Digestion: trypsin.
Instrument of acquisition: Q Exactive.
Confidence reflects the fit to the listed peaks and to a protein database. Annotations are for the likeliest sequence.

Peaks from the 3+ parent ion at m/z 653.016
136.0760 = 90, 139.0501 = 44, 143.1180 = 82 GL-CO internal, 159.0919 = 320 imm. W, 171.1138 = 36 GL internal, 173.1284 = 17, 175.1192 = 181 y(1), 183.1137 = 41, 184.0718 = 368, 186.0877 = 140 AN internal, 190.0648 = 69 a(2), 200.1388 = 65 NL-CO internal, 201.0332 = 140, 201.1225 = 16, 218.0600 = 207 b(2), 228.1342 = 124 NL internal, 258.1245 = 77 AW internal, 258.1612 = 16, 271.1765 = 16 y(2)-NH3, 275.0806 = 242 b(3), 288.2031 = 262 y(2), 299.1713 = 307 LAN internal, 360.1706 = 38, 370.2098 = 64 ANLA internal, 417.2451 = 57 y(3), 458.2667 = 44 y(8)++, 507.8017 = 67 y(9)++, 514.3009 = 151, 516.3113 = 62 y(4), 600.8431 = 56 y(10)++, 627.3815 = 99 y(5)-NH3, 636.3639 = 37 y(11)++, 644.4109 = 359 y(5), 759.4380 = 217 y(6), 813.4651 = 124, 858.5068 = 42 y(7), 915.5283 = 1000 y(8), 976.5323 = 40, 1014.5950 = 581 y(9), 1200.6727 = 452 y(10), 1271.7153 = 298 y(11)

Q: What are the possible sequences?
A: GC(+57.02)GLANLAWVGVDKVELR (prob. 99%)

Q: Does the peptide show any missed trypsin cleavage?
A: 1 altogether: after K14.

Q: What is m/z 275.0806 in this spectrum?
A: m/z 275.0806 is b(3): the first 3 residues (GCG), charge 1+.